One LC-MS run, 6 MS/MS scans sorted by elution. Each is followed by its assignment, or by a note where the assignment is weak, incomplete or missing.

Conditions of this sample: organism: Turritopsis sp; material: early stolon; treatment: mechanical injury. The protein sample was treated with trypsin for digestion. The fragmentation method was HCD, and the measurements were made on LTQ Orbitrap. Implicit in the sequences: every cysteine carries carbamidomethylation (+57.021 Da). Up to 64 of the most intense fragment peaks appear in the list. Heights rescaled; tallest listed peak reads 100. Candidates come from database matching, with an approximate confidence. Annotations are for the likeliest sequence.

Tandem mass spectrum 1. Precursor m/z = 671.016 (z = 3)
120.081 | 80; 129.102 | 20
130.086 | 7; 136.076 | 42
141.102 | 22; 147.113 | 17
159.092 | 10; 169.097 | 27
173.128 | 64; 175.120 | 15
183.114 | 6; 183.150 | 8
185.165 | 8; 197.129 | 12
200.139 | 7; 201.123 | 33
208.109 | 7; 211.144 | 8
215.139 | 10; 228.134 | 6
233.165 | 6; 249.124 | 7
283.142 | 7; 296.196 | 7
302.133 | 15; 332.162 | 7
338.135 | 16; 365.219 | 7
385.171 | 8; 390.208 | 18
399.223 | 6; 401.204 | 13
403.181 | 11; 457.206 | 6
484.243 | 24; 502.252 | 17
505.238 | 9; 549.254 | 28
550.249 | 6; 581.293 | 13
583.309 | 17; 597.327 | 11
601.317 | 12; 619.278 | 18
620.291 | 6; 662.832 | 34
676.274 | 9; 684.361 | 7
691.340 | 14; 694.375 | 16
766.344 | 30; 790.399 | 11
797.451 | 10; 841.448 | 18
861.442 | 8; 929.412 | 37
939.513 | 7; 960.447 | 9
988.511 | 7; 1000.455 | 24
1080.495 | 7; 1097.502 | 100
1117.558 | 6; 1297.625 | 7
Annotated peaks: no ion series assigned
Possible sequences: unidentified
Neutral mass: 2010.026 Da

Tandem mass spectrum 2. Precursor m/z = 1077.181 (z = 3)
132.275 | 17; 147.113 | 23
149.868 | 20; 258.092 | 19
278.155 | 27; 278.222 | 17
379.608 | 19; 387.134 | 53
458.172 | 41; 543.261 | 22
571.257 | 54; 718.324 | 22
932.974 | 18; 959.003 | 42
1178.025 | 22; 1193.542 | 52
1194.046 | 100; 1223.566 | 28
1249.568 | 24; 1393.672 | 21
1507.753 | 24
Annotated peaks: 147.113 is y_1 +K; 278.155 is y_2 +M; 1223.566 is y_10; 1393.672 is y_12 +GI; 258.092 is b_2 +CP; 387.134 is b_3 +E; 458.172 is b_4 +A; 571.257 is b_5 +L; 718.324 is b_6 +F; 1178.025 is b_21-NH3++; 543.261 is a_5
Possible sequences:
1. CPEALFQPNFLGMETVGIHETTYNSIMK at M+2 [low, 60%]
2. CPEALFQPN(deam)FLGMETVGIHETTYNSIMK at M+1 [very low, 25%]
3. CPEALFQ(deam)PNFLGMETVGIHETTYNSIMK at M+1 [very low, 5%]
Deamidation and a 13C precursor both add about 1 Da.
Neutral mass: 3228.521 Da (M+2 peak)

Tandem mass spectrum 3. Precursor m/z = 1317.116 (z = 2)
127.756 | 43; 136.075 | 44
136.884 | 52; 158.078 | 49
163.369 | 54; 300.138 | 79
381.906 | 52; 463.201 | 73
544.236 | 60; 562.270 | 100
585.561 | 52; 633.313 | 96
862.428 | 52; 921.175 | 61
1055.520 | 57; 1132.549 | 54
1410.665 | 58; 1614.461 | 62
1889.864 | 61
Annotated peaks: 300.138 is b_2 +(+26)-LC; 463.201 is b_3 +Y; 562.270 is b_4 +V; 633.313 is b_5 +A; 862.428 is y_9-NH3; 136.075 is Imm-Y
Possible sequences:
1. (+26)-LCYVALDFEQEMQTAASSSSLEK [low, 40%]
2. other [low, 60%]
Neutral mass: 2632.217 Da

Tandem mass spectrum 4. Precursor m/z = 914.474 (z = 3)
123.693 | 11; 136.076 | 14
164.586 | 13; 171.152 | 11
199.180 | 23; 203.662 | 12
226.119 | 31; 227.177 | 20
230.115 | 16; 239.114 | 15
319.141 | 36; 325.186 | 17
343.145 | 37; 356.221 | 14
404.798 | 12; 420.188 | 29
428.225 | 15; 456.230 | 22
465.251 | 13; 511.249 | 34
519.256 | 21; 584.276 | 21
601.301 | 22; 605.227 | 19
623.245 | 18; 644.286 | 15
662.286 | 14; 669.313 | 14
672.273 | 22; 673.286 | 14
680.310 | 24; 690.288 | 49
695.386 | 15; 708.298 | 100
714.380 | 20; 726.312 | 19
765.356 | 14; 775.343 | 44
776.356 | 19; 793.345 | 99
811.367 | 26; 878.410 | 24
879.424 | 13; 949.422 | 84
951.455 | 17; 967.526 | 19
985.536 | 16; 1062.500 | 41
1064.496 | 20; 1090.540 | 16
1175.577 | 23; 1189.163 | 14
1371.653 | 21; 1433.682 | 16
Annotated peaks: 319.141 is y_2 +HY; 420.188 is y_3 +T; 519.256 is y_4 +V; 949.422 is y_8; 1062.500 is y_9 +L; 1175.577 is y_10 +I; 227.177 is b_2 +LL; 356.221 is b_3 +E; 601.301 is b_5 +MN; 714.380 is b_6 +L; 985.536 is b_9 +LSA; 584.276 is b_5-NH3; 967.526 is b_9-H2O; 199.180 is a_2; 325.186 is internal PQV; 511.249 is internal PQVAD; 136.076 is Imm-Y
Possible sequences:
1. LLEMNLLSAPQVADAILGNQMVTHY [high, 90%]
Modifications: none | Neutral mass: 2740.400 Da

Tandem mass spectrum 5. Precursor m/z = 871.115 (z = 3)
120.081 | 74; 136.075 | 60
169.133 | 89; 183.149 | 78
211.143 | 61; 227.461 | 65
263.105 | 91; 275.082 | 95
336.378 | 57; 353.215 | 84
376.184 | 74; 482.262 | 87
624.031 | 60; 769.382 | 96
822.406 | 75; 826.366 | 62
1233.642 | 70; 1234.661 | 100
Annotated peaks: no ion series assigned
Possible sequences: none found
Neutral mass: 2610.323 Da

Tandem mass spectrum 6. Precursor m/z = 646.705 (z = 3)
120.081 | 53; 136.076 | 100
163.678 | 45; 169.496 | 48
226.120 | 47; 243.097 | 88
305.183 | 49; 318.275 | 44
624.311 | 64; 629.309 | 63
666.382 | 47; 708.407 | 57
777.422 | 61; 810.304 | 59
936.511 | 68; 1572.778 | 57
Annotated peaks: 777.422 is y_15++
Possible sequences:
1. GVNLPGVSVNLPALSEKDK at M+1 [very low, 30%]
2. other [moderate, 70%]
Neutral mass: 1937.093 Da (M+1 peak)